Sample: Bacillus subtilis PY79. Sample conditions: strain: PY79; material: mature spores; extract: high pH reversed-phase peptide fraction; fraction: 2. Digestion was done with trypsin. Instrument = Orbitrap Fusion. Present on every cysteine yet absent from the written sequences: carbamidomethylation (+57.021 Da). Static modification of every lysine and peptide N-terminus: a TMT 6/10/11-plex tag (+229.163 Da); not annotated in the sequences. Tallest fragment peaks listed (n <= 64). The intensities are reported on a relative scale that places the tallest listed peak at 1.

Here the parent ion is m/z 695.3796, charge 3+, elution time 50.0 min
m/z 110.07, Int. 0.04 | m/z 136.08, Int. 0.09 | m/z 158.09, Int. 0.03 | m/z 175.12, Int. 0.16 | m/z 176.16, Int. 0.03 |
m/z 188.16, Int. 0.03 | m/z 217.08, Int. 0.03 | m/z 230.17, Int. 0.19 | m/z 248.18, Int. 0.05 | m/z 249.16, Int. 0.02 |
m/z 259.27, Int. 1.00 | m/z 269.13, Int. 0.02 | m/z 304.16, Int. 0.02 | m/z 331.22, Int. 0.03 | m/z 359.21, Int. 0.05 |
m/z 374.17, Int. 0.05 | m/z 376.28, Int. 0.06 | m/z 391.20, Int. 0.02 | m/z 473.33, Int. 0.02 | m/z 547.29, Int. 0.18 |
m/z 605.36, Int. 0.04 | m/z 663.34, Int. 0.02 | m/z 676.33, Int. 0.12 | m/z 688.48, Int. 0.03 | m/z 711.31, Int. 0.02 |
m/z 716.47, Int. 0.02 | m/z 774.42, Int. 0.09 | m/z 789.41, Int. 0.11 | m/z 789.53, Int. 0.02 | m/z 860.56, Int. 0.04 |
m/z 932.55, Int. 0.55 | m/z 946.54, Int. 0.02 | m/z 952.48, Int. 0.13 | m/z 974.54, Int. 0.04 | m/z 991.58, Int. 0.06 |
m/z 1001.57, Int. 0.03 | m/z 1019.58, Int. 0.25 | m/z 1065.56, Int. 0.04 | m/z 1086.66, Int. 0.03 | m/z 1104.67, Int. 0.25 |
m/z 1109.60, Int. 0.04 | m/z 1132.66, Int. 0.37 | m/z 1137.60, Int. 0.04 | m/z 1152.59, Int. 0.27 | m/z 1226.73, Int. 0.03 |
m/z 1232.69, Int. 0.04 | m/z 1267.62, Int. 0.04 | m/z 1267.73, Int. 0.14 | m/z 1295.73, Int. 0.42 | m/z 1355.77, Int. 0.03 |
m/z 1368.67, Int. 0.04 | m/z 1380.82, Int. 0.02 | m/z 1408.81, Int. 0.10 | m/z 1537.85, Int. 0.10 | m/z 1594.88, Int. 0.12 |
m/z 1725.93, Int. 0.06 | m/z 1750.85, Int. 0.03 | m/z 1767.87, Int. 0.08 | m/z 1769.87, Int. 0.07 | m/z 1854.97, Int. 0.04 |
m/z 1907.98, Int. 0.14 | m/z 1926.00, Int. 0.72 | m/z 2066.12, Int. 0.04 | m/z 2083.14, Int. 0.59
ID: EKTDSLYIEGVSER, probability 0.99
Modified residues: only the fixed ones | Elemental formula: C85[13C]8H152N20[15N]2O31 | Calculated monoisotopic mass: 2083.1203 Da | Precursor mass error: -1.6 ppm | Matched intensity: 55% | Backbone bonds with an ion: 13 of 13 | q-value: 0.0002 | Protein: DNA-directed RNA polymerase subunit epsilon (rpoY, O31718) | Position in protein: 18-31 | Organism: Bacillus subtilis | Stretches of unproven order: none
Fragment ions: 136.08 is Imm-Y; 158.09 is y1-NH3; 175.12 is y1; 217.08 is TD internal; 230.17 is intact tag; 304.16 is y2; 331.22 is a1; 359.21 is b1; 374.17 is y3-NH3; 391.20 is y3; 547.29 is y5; 676.33 is y6; 688.48 is a2; 716.47 is b2; 789.41 is y7; 789.53 is a3; 932.55 is b4; 952.48 is y8; 991.58 is a5; 1001.57 is b5-H2O; 1019.58 is b5; 1065.56 is y9; 1104.67 is a6; 1132.66 is b6; 1152.59 is y10; 1267.62 is y11; 1267.73 is a7; 1295.73 is b7; 1368.67 is y12; 1380.82 is a8; 1408.81 is b8; 1537.85 is b9; 1594.88 is b10; 1725.93 is y13